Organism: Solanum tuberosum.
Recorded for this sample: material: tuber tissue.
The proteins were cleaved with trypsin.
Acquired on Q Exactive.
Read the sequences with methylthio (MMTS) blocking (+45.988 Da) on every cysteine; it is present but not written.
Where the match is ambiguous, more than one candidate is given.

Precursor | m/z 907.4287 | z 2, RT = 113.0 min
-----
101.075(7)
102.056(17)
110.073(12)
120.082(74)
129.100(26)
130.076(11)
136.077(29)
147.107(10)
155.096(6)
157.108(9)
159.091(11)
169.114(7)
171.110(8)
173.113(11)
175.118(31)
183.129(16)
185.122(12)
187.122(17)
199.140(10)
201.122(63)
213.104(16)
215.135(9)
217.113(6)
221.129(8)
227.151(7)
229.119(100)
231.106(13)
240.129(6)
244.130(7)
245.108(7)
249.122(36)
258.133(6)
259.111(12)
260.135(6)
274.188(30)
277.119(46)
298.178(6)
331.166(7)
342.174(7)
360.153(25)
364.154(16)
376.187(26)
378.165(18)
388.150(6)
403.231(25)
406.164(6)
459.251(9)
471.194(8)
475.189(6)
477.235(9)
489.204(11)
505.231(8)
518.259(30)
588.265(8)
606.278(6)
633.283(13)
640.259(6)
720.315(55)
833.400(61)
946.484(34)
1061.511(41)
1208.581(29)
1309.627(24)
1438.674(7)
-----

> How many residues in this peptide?
Peptide length = 15 residues.

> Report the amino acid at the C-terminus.
Arginine, written R.

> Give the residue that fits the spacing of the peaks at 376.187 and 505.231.
The spacing comes out at 129.044. That corresponds to glutamate (E), residue mass 129.043.

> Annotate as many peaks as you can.
175.118 y1; 274.188 y2; 403.231 y3; 518.259 y4; 633.283 y5; 720.315 y6; 833.400 y7; 946.484 y8; 1061.511 y9; 1208.581 y10; 1309.627 y11; 1438.674 y12; 229.119 b2; 376.187 b3; 505.231 b4; 606.278 b5; 157.108 y1-18; 588.265 b5-18; 201.122 a2; 477.235 a4; 221.129 internal-TF-28; 249.122 internal-TF; 277.119 internal-EF; 360.153 internal-FET-18; 378.165 internal-FET; 388.150 internal-EFE-18; 406.164 internal-EFE; 102.056 E immonium; 120.082 F immonium

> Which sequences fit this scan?
VEFETFDILSDDEVR (firm)

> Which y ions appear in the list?
y1, y2, y3, y4, y5, y6, y7, y8, y9, y10, y11 and y12.

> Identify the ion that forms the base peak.
Ion: b2. m/z: 229.119. Corresponds to the first 2 residues (VE), charge 1+.